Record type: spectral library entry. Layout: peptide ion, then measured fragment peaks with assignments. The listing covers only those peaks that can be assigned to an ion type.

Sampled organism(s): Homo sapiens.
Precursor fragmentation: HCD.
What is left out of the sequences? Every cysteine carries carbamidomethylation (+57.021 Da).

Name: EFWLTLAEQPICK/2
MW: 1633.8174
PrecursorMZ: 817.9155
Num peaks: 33
120.081 17 immonium F
129.102 10 y1-H2O
130.086 5 y1-NH3
147.113 8 y1
159.091 100 immonium W
183.149 6 int PI-CO
185.128 3 int LA
197.128 3 int LT-H2O
211.144 6 int PI
215.138 8 int LT
249.123 27 a2
259.107 7 b2-H2O
277.117 27 b2
289.133 7 y2-H2O
306.158 5 int FW-CO
307.143 44 y2
334.152 9 int FW
371.173 13 int PIC
445.186 32 b3-H2O
463.197 34 b3
517.279 99 y4
576.280 9 b4
628.312 21 y5-NH3
645.337 13 y5
659.312 18 b5-H2O
756.366 5 y6-H2O
772.401 9 b6-H2O
774.378 28 y6
845.416 68 y7
958.504 37 y8
1059.547 67 y9
1172.632 24 y10
1358.712 6 y11
Match confidence: 99%

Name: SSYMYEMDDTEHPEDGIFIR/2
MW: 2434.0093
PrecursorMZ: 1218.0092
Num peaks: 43
175.119 13 y1
267.115 6 int YM-CO
288.203 4 y2
293.113 4 int YE
295.110 4 int YM
320.123 24 b3-H2O
338.133 21 b3
424.151 6 int MYE
435.270 12 y3
441.181 3 a4
451.162 4 b4-H2O
469.175 9 b4
587.219 3 int YMYE
604.245 3 a5
605.375 59 y5
614.226 3 b5-H2O
632.234 5 b5
720.403 9 y6
743.266 6 b6-H2O
761.274 4 b6
837.868 6 y14^2
849.445 4 y7
946.497 100 y8
983.923 8 y16^2
1049.451 6 y17^2
1083.554 31 y9
1130.981 3 y18^2
1209.007 9 parent-H2O^2
1212.605 9 y10
1313.644 18 y11
1334.448 4 b11-H2O
1411.661 3 y12-NH3
1428.681 12 y12
1471.511 3 b12-H2O
1489.518 19 b12
1543.696 18 y13
1657.698 3 y14-NH3
1674.744 16 y14
1785.780 3 y15-H2O
1786.767 4 y15-NH3
1803.789 12 y15
1830.643 8 b15
1966.860 8 y16
Match confidence: 99%

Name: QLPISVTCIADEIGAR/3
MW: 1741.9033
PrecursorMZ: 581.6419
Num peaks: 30
129.066 6 int GA
133.043 45 immonium C(cam)
143.117 6 int IG-CO
171.112 6 int IG
173.128 5 int IS-CO
175.119 29 y1
183.113 6 int IS-H2O
183.149 31 int LP-CO
201.123 5 int IS
211.144 14 int LP
214.154 36 a2
224.138 11 b2-H2O
242.149 17 b2
245.076 6 int DE
262.085 6 int TC
280.164 18 int PIS-H2O
298.175 14 int PIS
303.177 38 y3
316.113 6 int ADE
416.260 29 y4
434.273 5 b4-H2O
521.308 10 b5-H2O
539.314 5 b5
545.303 43 y5
660.330 67 y6
731.367 100 y7
844.450 34 y8
881.459 5 b8-H2O
1004.478 11 y9
1105.524 6 y10
Match confidence: 99%

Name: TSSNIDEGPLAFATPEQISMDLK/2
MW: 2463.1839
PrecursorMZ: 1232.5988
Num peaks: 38
189.085 3 b2
199.106 3 int TP
202.081 3 int SN
258.107 3 b3-H2O
260.195 5 y2
268.164 4 int GPL
289.113 3 int SSN
355.161 10 int PEQ
372.149 11 b4-H2O
375.224 5 y3
390.162 15 b4
430.195 3 int SNID
458.223 7 int EQIS
475.253 5 a5
503.246 17 b5
506.264 7 y4
593.294 43 y5
601.239 3 b6-NH3
618.269 4 b6
706.376 18 y6
747.311 5 b7
786.327 6 b8-H2O
804.336 5 b8
834.435 12 y7
1014.473 14 b10
1060.531 100 y9
1067.504 5 b11-H2O
1085.519 12 b11
1161.586 43 y10
1214.586 6 b12-H2O
1215.560 4 b12-NH3
1303.611 5 b13
1379.682 77 y12
1450.719 32 y13
1563.834 5 y14
1660.858 26 y15
1717.872 36 y16
1846.904 11 y17
Match confidence: 99%